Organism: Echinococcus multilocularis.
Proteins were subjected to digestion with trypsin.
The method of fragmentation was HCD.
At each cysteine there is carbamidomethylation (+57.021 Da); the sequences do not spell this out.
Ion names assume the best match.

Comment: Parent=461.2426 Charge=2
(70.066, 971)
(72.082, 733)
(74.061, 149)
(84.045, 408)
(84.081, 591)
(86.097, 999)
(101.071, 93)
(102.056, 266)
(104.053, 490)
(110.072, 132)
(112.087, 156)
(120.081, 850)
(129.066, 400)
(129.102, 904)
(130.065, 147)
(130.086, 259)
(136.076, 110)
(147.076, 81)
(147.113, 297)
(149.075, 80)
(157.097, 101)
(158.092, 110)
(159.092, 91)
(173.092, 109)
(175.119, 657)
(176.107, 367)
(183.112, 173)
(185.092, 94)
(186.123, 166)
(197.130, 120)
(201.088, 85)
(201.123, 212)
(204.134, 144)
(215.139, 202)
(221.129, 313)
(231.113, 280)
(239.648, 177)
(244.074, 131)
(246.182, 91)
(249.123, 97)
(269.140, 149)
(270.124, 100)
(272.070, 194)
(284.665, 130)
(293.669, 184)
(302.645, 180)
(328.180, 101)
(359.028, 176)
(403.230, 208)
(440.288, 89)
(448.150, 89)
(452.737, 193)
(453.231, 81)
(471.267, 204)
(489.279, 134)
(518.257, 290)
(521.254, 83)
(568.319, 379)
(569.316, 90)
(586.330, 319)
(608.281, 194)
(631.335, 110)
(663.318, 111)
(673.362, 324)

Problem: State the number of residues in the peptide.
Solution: It contains 8 residues.

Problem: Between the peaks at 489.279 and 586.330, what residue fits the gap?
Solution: The residue matching the gap of 97.051 is proline (P), residue mass 97.053.

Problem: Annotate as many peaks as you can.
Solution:
ion	m/z
y1	175.119
y4	489.279
y5	586.330
y5++	293.669
y6	673.362
b2	249.123
y1-NH3	158.092
y4-H2O	471.267
y5-H2O	568.319
y5-H2O++	284.665
y6-H2O++	328.180
b2-H2O	231.113
a2	221.129
imm. P	70.066
imm. V	72.082
imm. T	74.061
imm. Q-NH3	84.045
imm. Q	101.071
imm. R-NH3	112.087
imm. F	120.081

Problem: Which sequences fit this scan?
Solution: FTSPSQVR (very high)

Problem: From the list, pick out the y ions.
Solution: y1, y4, y5 and y6.

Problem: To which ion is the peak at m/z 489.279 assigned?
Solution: Ion y4 is the peak at m/z 489.279: the last 4 residues (SQVR), charge 1+.

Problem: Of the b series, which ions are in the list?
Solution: b2.